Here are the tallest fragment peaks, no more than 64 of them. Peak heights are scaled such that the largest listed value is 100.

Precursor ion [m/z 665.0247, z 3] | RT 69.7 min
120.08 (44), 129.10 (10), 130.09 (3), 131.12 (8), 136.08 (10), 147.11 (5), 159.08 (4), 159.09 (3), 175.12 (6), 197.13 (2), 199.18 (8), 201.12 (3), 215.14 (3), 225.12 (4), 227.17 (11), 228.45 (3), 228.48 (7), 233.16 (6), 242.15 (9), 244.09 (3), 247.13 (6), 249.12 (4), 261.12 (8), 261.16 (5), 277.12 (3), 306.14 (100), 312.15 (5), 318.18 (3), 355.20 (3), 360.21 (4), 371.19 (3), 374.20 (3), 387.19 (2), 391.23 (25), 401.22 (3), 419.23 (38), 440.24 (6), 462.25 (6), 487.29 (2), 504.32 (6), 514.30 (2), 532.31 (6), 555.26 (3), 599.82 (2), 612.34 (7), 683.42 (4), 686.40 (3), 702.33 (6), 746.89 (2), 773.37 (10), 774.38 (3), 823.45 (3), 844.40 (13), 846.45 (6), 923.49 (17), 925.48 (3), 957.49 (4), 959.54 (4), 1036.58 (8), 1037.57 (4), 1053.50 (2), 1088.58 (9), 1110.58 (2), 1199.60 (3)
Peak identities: 175.12 = y1, 440.24 = y4, 555.26 = y5, 702.33 = y6, 773.37 = y7, 387.19 = y7^2, 844.40 = y8, 957.49 = y9, 612.34 = b6, 355.20 = b7^2, 923.49 = b9, 462.25 = b9^2, 1036.58 = b10, 312.15 = int(PVD), 120.08 = imm F
Match: ALREAAPVDLLAAFDGHAR (99%)
Modified residues: none; Calculated mass: 1992.0541 Da; Error: -0.9 ppm; Explained intensity: 27%; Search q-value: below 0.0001; Observed mass: 1992.052 Da; Residues whose order the peaks leave open: A1-A6, V8-D9, G16-A18

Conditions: The origin of the sample is Homo sapiens. The peptides come from proteins digested with trypsin. Spectra from Orbitrap Exploris 480, fragmentation method HCD.